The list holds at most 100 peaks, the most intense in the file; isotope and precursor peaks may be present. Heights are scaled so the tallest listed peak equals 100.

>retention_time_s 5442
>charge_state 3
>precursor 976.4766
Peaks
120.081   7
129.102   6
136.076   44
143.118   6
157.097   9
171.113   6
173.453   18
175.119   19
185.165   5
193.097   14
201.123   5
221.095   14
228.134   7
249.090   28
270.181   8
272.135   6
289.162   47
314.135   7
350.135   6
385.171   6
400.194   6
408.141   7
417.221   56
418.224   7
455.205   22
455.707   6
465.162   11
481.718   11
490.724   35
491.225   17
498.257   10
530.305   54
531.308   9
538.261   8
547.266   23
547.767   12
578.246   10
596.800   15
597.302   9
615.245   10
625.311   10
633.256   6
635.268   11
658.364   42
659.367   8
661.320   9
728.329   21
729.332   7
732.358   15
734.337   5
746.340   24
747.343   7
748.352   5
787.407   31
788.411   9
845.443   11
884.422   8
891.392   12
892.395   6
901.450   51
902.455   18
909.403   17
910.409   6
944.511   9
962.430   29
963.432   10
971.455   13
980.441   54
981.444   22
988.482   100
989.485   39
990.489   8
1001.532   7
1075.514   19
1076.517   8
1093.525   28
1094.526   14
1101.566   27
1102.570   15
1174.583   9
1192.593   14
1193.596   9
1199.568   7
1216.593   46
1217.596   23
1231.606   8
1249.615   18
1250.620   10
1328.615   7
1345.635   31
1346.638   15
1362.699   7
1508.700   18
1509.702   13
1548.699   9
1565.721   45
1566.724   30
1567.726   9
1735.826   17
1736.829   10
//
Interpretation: M[Oxidation]TPDTALYALVGIGYEDLSNEQLQNR
Certainty: secure, 99%
PTMs: oxidation on M1
Calculated monoisotopic mass: 2926.4019 Da
Explained intensity: 84%
Protein match: Outer membrane peptidoglycan-binding protein (SMUL_2633, A0AA86ANZ5)
Protein's organism: Sulfurospirillum multivorans
Neutral mass: 2926.408 Da
Fragment assignments: 175.119 (y1 +R), 289.162 (y2 +N), 417.221 (y3 +Q), 530.305 (y4 +L), 658.364 (y5 +Q), 787.407 (y6 +E), 901.450 (y7 +N), 988.482 (y8 +S), 1101.566 (y9 +L), 1216.593 (y10 +D), 1345.635 (y11 +E), 1508.700 (y12 +Y), 1565.721 (y13 +G), 1735.826 (y15 +GI), 249.090 (b2 +M[Oxidation]T), 633.256 (b6), 746.340 (b7 +L), 909.403 (b8 +Y), 980.441 (b9 +A), 1093.525 (b10 +L), 1192.593 (b11 +V), 1249.615 (b12 +G), 1362.699 (b13 +I), 272.135 (y2-NH3), 400.194 (y3-NH3), 884.422 (y7-NH3), 971.455 (y8-NH3), 1199.568 (y10-NH3), 1328.615 (y11-NH3), 1548.699 (y13-NH3), 615.245 (b6-H2O), 728.329 (b7-H2O), 891.392 (b8-H2O), 962.430 (b9-H2O), 1075.514 (b10-H2O), 1174.583 (b11-H2O), 1231.606 (b12-H2O), 221.095 (a2), 129.102 (int. VG-CO), 143.118 (int. GI-CO), 157.097 (int. VG), 171.113 (int. GI), 201.123 (int. LS), 228.134 (int. GIG), 270.181 (int. LVG), 314.135 (int. TPD), 350.135 (int. GYE), 385.171 (int. PDTA), 408.141 (int. YED), 465.162 (int. GYED), 498.257 (int. PDTAL), 661.320 (int. PDTALY), 136.076 (Imm-Y), 418.224 (y3 isotope), 531.308 (y4 isotope), 659.367 (y5 isotope), 729.332 (b7-H2O isotope), 747.343 (b7 isotope), 748.352 (b7 2nd isotope), 788.411 (y6 isotope), 892.395 (b8-H2O isotope), 902.455 (y7 isotope), 910.409 (b8 isotope), 963.432 (b9-H2O isotope), 981.444 (b9 isotope), 989.485 (y8 isotope), 990.489 (y8 2nd isotope), 1076.517 (b10-H2O isotope), 1094.526 (b10 isotope), 1102.570 (y9 isotope), 1193.596 (b11 isotope), 1217.596 (y10 isotope), 1250.620 (b12 isotope), 1346.638 (y11 isotope), 1509.702 (y12 isotope), 1566.724 (y13 isotope), 1567.726 (y13 2nd isotope), 1736.829 (y15 isotope)

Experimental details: Species in the dataset: Sulfurospirillum multivorans and Sulfurospirillum cavolei NBRC 109482. Sample conditions: material: cells; extract: crude extract, short SDS gel cleanup. The peptides come from proteins digested with trypsin. Instrument: Orbitrap Fusion (fragmentation by HCD).